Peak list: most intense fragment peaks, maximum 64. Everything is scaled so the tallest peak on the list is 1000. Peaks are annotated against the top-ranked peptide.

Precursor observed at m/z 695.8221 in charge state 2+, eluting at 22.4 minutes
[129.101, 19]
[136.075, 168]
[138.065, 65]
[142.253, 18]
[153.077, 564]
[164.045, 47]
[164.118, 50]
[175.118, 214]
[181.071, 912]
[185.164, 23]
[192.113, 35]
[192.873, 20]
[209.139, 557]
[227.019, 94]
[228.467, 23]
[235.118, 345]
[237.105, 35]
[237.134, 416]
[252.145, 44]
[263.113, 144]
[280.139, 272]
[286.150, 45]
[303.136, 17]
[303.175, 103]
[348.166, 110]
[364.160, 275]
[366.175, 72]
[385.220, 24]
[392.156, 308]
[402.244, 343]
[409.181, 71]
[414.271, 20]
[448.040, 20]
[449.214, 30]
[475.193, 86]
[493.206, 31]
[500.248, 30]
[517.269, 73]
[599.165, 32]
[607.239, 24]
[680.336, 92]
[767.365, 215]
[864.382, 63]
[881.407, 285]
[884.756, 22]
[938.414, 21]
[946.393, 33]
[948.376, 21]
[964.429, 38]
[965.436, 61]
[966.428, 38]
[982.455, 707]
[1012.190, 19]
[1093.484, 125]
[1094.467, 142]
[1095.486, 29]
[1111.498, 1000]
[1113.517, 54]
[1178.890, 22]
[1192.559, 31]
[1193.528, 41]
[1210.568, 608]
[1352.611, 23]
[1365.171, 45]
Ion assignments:
m/z 175.118: y1 +R
m/z 303.175: y2 +Q
m/z 402.244: y3 +V
m/z 517.269: y4 +D
m/z 680.336: y5 +Y
m/z 767.365: y6 +S
m/z 881.407: y7 +N
m/z 982.455: y8 +T
m/z 1111.498: y9 +E
m/z 1210.568: y10 +V
m/z 181.071: b1 +[Carbamyl]-H
m/z 280.139: b2 +V
m/z 409.181: b3 +E
m/z 286.150: y2-NH3
m/z 385.220: y3-NH3
m/z 500.248: y4-NH3
m/z 864.382: y7-NH3
m/z 965.436: y8-NH3
m/z 1093.484: y9-H2O
m/z 1094.467: y9-NH3
m/z 1192.559: y10-H2O
m/z 1193.528: y10-NH3
m/z 607.239: b5-NH3
m/z 153.077: a1
m/z 252.145: a2
m/z 136.075: imm Y
Call: [Carbamyl]-HVETNSYDVQR - fairly high
Modified residues: carbamylation on the N-terminus
Elemental formula: C57H87N19O22
Calculated monoisotopic mass: 1389.6273 Da
Precursor error: +1.7 ppm
Species: Homo sapiens
Precursor neutral mass: 1389.630 Da

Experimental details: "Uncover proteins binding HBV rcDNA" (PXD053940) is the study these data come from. The sample derives from Homo sapiens. Sample details: strain: HepG2-NTCP-K7; material: cell extract; time: 5 min; extract: streptavidin bead pull-down, urea elution. Cleavage enzyme: trypsin. How were the spectra acquired? On Orbitrap Exploris 480, using HCD.